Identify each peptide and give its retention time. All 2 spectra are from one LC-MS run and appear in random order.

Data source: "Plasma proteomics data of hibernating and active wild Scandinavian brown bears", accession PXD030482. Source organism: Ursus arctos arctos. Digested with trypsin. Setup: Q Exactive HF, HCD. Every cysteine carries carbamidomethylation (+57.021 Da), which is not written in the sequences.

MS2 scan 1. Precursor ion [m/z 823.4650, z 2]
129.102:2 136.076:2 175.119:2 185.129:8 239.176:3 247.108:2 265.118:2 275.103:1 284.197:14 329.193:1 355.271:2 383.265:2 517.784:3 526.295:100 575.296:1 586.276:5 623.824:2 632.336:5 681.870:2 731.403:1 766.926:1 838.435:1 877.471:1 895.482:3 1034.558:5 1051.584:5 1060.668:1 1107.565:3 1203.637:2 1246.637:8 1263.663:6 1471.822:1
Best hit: IAVVPDPVLRPCPGR
Posterior probability: 99%
What each peak is: y1 = 175.12 | b2 = 185.13 | b3 = 284.20 | y3 = 329.19 | a4 = 355.27 | b4 = 383.27 | y9-NH3²⁺ = 517.78 | y9²⁺ = 526.30 | y10-NH3²⁺ = 575.30 | y5 = 586.28 | y11-NH3²⁺ = 623.82 | y11²⁺ = 632.34 | y12²⁺ = 681.87 | y13²⁺ = 731.40 | y14²⁺ = 766.93 | y7-NH3 = 838.44 | y9-NH3 = 1034.56 | y9 = 1051.58 | y11-NH3 = 1246.64 | y11 = 1263.66 | b14 = 1471.82
RT (min): 27.5

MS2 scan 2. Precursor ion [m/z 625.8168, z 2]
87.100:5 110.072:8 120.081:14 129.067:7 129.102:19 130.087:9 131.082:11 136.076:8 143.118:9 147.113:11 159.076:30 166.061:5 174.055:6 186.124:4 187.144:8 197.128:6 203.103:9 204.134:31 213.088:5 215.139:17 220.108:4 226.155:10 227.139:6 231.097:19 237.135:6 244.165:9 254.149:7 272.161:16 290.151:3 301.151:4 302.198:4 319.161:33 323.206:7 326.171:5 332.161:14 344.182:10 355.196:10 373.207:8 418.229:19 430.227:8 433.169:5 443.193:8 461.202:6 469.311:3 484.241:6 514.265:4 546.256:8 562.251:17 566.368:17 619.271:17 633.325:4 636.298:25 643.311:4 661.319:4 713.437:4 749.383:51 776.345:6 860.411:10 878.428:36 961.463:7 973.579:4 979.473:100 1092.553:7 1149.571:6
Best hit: TGITELW[Dioxidation]VDGK
Posterior probability: 90%
What each peak is: y1-H2O = 129.10 | y1-NH3 = 130.09 | a2 = 131.08 | y1 = 147.11 | b2 = 159.08 | y2-H2O = 186.12 | internal IT-CO = 187.14 | internal IT-H2O = 197.13 | internal TE-CO = 203.10 | y2 = 204.13 | internal TE-H2O = 213.09 | internal IT = 215.14 | internal TE = 231.10 | a3 = 244.17 | b3-H2O = 254.15 | b3 = 272.16 | y3-H2O = 301.15 | y3 = 319.16 | internal ITE-H2O = 326.17 | internal LW[Dioxidation] = 332.16 | internal ITE = 344.18 | b4-H2O = 355.20 | b4 = 373.21 | y4 = 418.23 | internal W[Dioxidation]VD = 433.17 | internal ELW[Dioxidation]-H2O = 443.19 | internal ELW[Dioxidation] = 461.20 | b5-H2O = 484.24 | internal LW[Dioxidation]VD = 546.26 | internal TELW[Dioxidation] = 562.25 | y5-NH3 = 619.27 | y5 = 636.30 | y6 = 749.38 | y7-H2O = 860.41 | y7 = 878.43 | y8-H2O = 961.46 | y8 = 979.47 | y9 = 1092.55 | y10 = 1149.57
RT (min): 30.8